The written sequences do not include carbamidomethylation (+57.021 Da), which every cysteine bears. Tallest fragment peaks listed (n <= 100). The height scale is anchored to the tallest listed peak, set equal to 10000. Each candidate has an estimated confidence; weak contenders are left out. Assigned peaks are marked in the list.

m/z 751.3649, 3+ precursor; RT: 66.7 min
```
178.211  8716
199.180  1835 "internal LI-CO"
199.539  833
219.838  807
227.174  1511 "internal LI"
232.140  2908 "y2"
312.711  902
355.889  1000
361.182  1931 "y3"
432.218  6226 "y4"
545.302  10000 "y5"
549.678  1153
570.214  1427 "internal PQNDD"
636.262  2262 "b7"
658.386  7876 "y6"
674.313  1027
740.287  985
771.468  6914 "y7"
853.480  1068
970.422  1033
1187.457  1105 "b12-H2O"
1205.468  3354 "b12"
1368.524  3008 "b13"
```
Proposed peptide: TGAGSFDPQNDDYLILLAEGR
Confidence in the match: 0.90
Precursor error: -1.3 ppm | Measured neutral mass: 2251.073 Da | Residues the ladder does not order: T1-D7, P8-D12, G20-R21

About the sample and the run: Proteolysis was carried out with trypsin. Recorded with HCD fragmentation (instrument: Orbitrap Fusion Lumos).